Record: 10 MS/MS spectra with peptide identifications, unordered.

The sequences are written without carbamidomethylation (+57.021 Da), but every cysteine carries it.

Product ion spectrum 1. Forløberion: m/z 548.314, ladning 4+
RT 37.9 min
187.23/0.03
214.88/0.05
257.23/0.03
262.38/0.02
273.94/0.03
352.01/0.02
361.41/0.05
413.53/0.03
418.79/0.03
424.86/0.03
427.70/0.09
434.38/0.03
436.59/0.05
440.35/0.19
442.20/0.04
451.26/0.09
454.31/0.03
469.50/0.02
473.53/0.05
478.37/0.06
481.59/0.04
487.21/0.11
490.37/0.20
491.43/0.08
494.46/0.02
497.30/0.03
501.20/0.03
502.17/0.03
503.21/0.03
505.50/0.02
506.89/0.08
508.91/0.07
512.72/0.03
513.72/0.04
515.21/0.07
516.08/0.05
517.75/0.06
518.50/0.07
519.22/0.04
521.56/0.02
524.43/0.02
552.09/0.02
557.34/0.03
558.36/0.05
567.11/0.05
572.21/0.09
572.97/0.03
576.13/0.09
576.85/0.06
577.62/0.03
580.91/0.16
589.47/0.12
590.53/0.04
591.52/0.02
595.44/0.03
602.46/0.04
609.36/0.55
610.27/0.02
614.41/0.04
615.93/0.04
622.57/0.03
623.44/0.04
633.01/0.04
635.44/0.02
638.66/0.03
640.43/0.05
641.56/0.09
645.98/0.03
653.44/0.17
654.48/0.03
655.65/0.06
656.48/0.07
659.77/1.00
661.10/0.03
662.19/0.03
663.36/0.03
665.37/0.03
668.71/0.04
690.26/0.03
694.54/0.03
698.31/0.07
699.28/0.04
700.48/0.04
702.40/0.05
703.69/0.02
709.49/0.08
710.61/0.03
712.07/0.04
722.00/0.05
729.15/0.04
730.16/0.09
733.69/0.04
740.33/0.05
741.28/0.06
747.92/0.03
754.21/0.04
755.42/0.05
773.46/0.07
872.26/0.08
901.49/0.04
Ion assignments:
580.91 y(10)(2+)
609.36 y(11)(2+) +G
440.35 y(12)(3+) +T
773.46 b(7)
872.26 b(8) +V
487.21 b(9)(2+) +T
659.77 y(12)(2+) or y(18)(3+)
Candidates:
#1 TLLKDTTVTGLGRGQQQVFK	90%
PTMs: none; From protein: Trifunctional enzyme subunit alpha, mitochondrial (Hadha, Q8BMS1); Taxon: Mus musculus

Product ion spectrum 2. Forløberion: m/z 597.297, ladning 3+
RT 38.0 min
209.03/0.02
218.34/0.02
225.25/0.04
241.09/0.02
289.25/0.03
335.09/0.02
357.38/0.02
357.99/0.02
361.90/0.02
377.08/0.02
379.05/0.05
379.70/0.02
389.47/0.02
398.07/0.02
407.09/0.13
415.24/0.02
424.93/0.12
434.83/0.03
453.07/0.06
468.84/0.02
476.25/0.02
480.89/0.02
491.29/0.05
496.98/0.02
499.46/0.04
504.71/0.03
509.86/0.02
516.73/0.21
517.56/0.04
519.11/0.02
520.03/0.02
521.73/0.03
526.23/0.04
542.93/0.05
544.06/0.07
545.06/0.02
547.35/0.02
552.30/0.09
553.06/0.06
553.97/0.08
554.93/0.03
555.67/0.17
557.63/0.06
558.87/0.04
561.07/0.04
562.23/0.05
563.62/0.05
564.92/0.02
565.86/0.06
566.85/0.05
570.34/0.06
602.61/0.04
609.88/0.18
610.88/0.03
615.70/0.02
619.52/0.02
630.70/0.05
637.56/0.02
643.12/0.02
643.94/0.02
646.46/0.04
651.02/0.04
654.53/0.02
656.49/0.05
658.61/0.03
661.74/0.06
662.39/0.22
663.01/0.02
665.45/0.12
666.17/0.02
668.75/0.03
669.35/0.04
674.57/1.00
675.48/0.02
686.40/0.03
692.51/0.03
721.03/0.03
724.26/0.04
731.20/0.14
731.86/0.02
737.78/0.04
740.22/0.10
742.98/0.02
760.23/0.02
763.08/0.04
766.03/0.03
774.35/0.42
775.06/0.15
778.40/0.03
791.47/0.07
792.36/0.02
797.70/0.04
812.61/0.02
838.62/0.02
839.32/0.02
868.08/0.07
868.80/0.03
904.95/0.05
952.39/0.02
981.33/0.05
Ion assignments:
476.25 y(4)
662.39 y(6) +GE
791.47 y(7) +E
552.30 y(10)(2+) +AKL
609.88 y(11)(2+) +D
407.09 y(11)(3+)
674.57 y(12)(2+) +E
731.20 y(13)(2+) +I
774.35 y(14)(2+) +S
665.45 y(12)-H2O(2+)
740.22 b(7)-H2O
555.67 b(10)-H2O(2+)
516.73 y(9)(2+) or y(14)(3+)
792.36 y(7) M+1
Candidates:
#1 EISIEDAKLEGEEEAK	99%
PTMs: none; From protein: Ryanodine receptor 2 (Ryr2, E9Q401); Taxon: Mus musculus

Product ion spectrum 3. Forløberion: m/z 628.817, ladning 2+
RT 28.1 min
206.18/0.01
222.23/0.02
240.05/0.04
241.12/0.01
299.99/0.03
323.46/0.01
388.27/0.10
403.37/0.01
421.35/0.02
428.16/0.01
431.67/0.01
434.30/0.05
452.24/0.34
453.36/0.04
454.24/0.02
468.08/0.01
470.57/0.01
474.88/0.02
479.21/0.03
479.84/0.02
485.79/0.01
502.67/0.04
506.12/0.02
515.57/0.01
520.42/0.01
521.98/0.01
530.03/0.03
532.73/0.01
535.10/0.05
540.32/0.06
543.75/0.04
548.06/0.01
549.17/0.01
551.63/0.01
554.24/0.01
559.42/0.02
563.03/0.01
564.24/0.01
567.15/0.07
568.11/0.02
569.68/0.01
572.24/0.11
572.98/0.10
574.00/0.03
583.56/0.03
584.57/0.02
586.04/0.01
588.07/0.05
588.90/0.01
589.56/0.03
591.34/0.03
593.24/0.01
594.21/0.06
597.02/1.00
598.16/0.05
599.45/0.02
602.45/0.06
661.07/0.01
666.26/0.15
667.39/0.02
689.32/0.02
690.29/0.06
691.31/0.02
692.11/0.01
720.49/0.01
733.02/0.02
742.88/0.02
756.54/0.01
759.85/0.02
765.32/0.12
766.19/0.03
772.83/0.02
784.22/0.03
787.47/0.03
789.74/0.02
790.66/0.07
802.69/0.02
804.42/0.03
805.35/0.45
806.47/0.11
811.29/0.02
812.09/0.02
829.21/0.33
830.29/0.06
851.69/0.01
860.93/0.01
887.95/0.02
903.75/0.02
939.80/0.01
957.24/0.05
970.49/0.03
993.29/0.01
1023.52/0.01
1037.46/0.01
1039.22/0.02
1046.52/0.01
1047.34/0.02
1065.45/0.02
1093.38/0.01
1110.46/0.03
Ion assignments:
452.24 y(4)
567.15 y(5) +D
666.26 y(6) +V
829.21 y(7) +Y
479.21 y(8)(2+) +K
543.75 y(9)(2+) +E
572.24 y(10)(2+) +G
299.99 b(3) +IGE
591.34 b(5) +KY
690.29 b(6) +V
805.35 b(7) +D
1110.46 b(10) +M[Oxidation]SA
811.29 y(7)-H2O
787.47 b(7)-H2O
453.36 y(4) M+1
568.11 y(5) M+1
667.39 y(6) M+1
691.31 b(6) M+1
806.47 b(7) M+1
830.29 y(7) M+1
Candidates:
#1 IGEKYVDM[Oxidation]SAK	99%
PTMs: oxidation on M8; From protein: ATP synthase peripheral stalk subunit OSCP, mitochondrial (Atp5po, Q9DB20); Taxon: Mus musculus

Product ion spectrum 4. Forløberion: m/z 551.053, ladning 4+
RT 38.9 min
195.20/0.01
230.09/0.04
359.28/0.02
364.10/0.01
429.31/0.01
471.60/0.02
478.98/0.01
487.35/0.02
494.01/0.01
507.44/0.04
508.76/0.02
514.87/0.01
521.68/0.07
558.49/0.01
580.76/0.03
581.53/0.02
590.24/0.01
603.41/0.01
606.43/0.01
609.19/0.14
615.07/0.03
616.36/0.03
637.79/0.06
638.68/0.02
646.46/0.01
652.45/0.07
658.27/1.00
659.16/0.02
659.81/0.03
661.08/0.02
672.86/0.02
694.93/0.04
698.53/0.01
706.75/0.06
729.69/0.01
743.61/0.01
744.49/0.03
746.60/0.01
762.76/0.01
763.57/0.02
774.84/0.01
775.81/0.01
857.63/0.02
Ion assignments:
359.28 y(3) +LAR
616.36 y(5) +EK
744.49 y(6) +Q
507.44 y(9)(2+) +GVI
580.76 y(10)(2+) +F
637.79 y(11)(2+) +N
658.27 y(17)(3+)
230.09 b(2) +TQ
609.19 y(16)(3+) or b(16)-H2O(3+)
Candidates:
#1 TQFGDKIHNFGVIQEKLAR	99%
PTMs: none; From protein: Very long-chain specific acyl-CoA dehydrogenase, mitochondrial (Acadvl, P50544); Taxon: Mus musculus

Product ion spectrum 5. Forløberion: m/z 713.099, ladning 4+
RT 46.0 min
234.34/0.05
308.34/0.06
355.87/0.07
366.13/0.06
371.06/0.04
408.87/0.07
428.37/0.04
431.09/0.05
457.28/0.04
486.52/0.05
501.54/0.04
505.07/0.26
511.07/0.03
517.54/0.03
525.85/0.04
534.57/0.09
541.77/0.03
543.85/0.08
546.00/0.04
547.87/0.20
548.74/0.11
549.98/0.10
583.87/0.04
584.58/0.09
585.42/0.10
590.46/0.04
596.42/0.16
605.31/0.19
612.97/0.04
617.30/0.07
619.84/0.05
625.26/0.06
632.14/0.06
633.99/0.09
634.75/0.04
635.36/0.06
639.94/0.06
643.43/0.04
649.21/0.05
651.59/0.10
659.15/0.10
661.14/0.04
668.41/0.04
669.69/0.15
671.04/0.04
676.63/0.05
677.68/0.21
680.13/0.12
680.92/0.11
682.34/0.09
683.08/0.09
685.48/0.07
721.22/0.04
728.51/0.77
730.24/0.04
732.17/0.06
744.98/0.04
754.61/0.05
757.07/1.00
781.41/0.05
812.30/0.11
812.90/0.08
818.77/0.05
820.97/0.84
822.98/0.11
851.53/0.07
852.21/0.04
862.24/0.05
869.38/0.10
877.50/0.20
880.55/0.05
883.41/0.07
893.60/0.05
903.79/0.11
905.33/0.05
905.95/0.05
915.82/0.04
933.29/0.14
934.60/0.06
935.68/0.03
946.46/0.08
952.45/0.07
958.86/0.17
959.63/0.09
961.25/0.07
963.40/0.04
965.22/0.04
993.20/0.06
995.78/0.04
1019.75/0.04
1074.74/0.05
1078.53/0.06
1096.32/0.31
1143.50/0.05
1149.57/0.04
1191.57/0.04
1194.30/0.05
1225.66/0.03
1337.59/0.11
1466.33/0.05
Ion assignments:
680.13 y(12)(2+)
728.51 y(13)(2+) +P
757.07 y(14)(2+) +G
505.07 y(14)(3+)
820.97 y(15)(2+) +Q
877.50 y(16)(2+) +I
585.42 y(16)(3+)
958.86 y(17)(2+) +Y
933.29 b(8)
1096.32 b(9) +Y
605.31 b(10)(2+) +I
1337.59 b(11) +Q
1191.57 b(10)-H2O
Candidates:
#1 QVFNTLTEYIQGPCTGNQQSLAHSR	90%
PTMs: only the fixed ones; From protein: Ryanodine receptor 2 (Ryr2, E9Q401); Taxon: Mus musculus

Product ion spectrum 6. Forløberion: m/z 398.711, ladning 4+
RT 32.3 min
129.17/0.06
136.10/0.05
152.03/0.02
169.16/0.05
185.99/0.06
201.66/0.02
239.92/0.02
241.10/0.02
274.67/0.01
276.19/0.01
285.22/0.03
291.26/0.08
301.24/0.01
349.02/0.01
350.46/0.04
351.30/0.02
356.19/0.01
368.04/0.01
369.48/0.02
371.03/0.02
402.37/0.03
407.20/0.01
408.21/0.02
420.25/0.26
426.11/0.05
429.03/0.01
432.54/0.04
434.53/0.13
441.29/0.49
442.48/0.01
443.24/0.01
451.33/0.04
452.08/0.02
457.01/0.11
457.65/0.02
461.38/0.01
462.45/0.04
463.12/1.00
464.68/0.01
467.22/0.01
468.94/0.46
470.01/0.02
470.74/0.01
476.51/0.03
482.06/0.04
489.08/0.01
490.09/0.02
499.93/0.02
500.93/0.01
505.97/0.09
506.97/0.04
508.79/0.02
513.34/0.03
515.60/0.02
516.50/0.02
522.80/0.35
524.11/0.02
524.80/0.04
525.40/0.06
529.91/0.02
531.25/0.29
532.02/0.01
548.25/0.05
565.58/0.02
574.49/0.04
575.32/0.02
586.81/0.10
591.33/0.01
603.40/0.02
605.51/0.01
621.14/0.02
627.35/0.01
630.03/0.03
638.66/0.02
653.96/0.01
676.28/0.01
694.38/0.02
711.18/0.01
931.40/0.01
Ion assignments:
291.26 y(3) +GSK
420.25 y(4) +E
548.25 y(5) +Q
441.29 b(8)(2+)
522.80 b(9)(2+) +Y
586.81 b(10)(2+) +Q
129.17 y(1)-H2O
531.25 y(5)-NH3
434.53 b(11)(3+) or y(11)-H2O(3+)
136.10 imm. Y
Candidates:
#1 KSGKGFYIYQEGSK	90%
PTMs: none; From protein: Trifunctional enzyme subunit alpha, mitochondrial (Hadha, Q8BMS1); Taxon: Mus musculus

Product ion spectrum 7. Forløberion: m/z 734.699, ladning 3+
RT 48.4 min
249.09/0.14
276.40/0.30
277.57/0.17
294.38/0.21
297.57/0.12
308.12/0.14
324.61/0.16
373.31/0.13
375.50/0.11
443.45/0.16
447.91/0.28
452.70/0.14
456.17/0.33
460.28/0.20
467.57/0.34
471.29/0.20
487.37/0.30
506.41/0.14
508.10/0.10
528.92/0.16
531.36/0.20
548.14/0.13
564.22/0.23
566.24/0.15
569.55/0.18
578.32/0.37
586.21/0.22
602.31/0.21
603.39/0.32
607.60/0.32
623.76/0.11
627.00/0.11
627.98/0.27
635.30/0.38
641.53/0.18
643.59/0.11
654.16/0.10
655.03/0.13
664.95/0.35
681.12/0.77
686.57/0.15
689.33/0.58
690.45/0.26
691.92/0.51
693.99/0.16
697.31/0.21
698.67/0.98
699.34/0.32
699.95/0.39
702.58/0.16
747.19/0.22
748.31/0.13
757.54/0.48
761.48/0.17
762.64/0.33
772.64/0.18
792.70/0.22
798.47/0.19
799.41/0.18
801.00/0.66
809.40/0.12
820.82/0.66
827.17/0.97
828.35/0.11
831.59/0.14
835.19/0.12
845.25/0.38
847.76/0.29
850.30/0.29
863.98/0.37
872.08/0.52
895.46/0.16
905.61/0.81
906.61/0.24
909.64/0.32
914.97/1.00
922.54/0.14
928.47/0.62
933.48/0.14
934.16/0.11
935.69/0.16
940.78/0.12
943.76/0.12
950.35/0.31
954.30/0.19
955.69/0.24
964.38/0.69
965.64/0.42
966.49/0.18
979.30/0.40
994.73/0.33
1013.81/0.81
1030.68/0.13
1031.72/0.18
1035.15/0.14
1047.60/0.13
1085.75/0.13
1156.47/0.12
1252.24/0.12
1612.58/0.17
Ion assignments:
820.82 y(8)
747.19 y(14)(2+)
950.35 y(17)(2+) +YNE
467.57 b(3) +FRY
578.32 b(9)(2+)
635.30 b(10)(2+) +L
691.92 b(11)(2+) +N
757.54 b(12)(2+) +M
801.00 b(13)(2+) +S
872.08 b(15)(2+) +AA
928.47 b(16)(2+) +L
979.30 b(17)(2+) +T
443.45 y(4)-NH3
569.55 b(9)-H2O(2+)
276.40 a(2)
Candidates:
#1 FRYNEVM[Oxidation]QALNMSAALTAR	99%
PTMs: oxidation on M7; From protein: Ryanodine receptor 2 (Ryr2, E9Q401); Taxon: Mus musculus

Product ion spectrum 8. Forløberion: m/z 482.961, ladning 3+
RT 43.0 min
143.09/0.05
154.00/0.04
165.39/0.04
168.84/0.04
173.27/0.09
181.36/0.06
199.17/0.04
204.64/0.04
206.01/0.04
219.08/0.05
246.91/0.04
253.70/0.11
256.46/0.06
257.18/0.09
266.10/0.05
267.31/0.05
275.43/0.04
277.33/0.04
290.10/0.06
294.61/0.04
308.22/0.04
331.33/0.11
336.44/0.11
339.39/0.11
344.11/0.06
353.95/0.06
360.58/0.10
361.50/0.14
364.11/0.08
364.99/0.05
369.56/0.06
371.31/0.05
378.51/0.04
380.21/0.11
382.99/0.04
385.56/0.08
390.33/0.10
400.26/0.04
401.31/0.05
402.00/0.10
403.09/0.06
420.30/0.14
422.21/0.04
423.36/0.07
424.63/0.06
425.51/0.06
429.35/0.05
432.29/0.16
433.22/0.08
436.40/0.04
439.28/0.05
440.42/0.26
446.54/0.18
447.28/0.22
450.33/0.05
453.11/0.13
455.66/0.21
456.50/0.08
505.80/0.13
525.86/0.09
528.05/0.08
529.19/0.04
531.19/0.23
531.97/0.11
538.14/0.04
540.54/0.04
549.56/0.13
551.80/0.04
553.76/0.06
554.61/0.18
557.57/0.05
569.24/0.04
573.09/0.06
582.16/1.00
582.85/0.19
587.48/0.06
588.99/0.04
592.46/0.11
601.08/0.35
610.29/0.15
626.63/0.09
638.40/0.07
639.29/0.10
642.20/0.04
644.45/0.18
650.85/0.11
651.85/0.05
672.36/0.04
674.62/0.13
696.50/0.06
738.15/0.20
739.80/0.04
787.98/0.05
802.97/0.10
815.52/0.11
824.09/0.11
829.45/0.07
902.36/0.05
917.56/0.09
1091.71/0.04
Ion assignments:
331.33 y(3) +LAK
432.29 y(4) +T
531.19 y(5) +V
644.45 y(6) +I
601.08 y(11)(2+)
587.48 b(5)
219.08 a(2)
650.85 b(12)(2+) or y(12)(2+)
Candidates:
#1 M[Oxidation]VVKLSEIVTLAK	99%
PTMs: oxidation on M1; From protein: Succinate--CoA ligase [ADP-forming] subunit beta, mitochondrial (Sucla2, Q9Z2I9); Taxon: Mus musculus

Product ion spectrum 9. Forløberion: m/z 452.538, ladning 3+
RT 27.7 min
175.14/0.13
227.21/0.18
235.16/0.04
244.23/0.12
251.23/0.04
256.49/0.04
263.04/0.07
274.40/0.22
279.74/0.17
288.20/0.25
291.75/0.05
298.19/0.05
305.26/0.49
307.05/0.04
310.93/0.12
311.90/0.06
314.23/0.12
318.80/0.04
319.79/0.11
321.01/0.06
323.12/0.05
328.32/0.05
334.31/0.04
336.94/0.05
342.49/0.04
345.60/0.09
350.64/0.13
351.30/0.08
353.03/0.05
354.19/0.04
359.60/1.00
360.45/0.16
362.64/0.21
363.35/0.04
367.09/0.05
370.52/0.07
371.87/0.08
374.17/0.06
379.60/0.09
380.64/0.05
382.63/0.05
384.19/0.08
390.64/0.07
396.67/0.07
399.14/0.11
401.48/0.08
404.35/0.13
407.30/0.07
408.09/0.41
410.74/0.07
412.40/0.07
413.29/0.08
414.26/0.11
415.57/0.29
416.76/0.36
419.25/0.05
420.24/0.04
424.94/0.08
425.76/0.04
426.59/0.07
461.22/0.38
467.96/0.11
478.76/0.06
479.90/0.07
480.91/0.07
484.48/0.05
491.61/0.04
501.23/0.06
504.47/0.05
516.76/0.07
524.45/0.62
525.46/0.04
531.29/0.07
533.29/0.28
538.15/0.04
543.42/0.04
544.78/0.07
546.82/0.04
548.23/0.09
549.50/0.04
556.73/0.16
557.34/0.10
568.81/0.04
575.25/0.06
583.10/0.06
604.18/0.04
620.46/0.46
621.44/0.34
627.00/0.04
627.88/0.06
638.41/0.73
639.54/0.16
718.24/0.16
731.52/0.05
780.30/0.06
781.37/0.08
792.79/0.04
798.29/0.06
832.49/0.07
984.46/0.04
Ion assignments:
175.14 y(1) +R
274.40 y(2) +V
524.45 y(4) +SY
638.41 y(5) +N
319.79 y(5)(2+)
556.73 y(9)(2+)
244.23 b(2) +SR
404.35 b(3) +C
461.22 b(4) +G
279.74 b(5)(2+) +P
718.24 b(6) +C
359.60 b(6)(2+)
832.49 b(7) +N
416.76 b(7)(2+)
310.93 y(5)-H2O(2+)
781.37 y(6)-NH3
467.96 y(8)-H2O(2+)
227.21 b(2)-NH3
525.46 y(4) M+1
639.54 y(5) M+1
Candidates:
#1 SRCGPCNSYVR	99%
PTMs: only the fixed ones

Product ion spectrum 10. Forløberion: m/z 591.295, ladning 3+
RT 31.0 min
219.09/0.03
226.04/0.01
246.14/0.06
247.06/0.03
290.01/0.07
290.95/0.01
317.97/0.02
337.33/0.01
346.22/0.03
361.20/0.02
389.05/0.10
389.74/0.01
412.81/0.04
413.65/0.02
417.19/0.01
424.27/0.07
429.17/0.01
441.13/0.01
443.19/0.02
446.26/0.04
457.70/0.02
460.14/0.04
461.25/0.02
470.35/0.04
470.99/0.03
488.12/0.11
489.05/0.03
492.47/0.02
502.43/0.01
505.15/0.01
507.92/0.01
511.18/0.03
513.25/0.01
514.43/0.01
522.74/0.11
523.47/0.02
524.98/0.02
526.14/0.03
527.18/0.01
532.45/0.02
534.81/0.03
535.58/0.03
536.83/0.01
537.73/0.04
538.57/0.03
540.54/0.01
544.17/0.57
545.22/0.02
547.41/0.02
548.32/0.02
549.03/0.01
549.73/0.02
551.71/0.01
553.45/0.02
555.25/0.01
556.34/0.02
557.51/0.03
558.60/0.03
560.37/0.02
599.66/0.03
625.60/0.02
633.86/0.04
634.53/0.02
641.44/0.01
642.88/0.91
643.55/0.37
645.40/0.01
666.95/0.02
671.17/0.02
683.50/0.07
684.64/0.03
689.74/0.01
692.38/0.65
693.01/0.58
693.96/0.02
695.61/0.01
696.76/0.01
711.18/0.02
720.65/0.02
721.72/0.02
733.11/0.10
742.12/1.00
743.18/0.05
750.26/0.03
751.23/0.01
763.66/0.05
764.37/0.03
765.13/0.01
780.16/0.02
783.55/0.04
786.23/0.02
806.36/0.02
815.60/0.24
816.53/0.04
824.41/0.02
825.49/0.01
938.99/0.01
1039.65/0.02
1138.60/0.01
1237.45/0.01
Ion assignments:
246.14 y(2) +AR
446.26 y(4) +AE
412.81 y(7)(2+) +HLK
470.35 y(8)(2+) +D
642.88 y(11)(2+) +SEE
692.38 y(12)(2+) +V
742.12 y(13)(2+) +V
815.60 y(14)(2+) +M[Oxidation]
544.17 y(14)(3+)
290.01 b(3) +AAM[Oxidation]
389.05 b(4) +V
488.12 b(5) +V
460.14 a(5)
733.11 y(13)-H2O(2+) or y(13)-NH3(2+)
489.05 b(5) M+1
Candidates:
#1 AAM[Oxidation]VVSEEDHLKAEAR	99%
PTMs: oxidation on M3; From protein: Ryanodine receptor 2 (Ryr2, E9Q401); Taxon: Mus musculus

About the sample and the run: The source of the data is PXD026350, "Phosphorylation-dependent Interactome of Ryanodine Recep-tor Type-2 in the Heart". This sample is of Mus musculus origin. Conditions of this sample: material: heart ventricle lysate. Proteins were proteolysed with trypsin. Acquisition details: instrument LTQ Orbitrap Discovery, fragmentation CID. Low-resolution MS/MS; allow 0.5 m/z on fragment masses.